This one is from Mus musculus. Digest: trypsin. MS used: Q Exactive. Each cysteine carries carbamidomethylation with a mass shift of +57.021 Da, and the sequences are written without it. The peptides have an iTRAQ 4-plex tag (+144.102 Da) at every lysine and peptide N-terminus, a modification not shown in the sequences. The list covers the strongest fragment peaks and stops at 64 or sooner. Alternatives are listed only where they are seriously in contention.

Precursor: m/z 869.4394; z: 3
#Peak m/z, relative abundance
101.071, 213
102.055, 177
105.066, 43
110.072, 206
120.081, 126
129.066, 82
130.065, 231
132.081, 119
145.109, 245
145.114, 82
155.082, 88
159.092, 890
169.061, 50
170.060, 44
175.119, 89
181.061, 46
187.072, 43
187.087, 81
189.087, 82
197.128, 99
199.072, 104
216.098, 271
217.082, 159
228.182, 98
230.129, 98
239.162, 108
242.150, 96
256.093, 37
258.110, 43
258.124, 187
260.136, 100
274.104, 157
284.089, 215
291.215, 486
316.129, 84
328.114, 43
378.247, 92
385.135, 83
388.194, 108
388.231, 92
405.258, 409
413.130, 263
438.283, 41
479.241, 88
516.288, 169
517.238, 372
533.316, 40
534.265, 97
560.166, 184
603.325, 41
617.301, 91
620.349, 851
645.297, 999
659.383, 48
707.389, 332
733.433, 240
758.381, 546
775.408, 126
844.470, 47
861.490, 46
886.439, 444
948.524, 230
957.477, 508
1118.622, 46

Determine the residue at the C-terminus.
It is lysine (K).

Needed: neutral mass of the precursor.
That works out to 2605.296 Da: (m/z − 1.00728) × 3.

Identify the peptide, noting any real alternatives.
DQEQLQAWESEGLSQISQNK (firm, 99%)

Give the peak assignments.
101.071,immonium Q
102.055,immonium E
145.109,whole tag
159.092,immonium W
169.061,internal EG-18
187.072,internal EG
189.087,internal ES-28
199.072,internal ES-18
216.098,internal SQ
217.082,internal ES
230.129,internal AW-28
242.150,internal QL
256.093,internal SEG-18
258.110,internal QE
258.124,internal AW
260.136,b1
274.104,internal SEG
291.215,y1
316.129,internal WE
388.194,b2
388.231,y2-17
405.258,y2
516.288,y3-17
517.238,b3
533.316,y3
603.325,y4-17
617.301,a4
620.349,y4
645.297,b4
733.433,y5
758.381,b5
844.470,y6-17
861.490,y6
886.439,b6
948.524,y7
957.477,b7
1118.622,y9

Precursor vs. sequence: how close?
Calculation gives m/z 869.4361, hence an error of +3.8 ppm.

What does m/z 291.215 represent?
m/z 291.215 is assigned as y1, that is, the last residue (K), charge 1+.

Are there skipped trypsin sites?
None.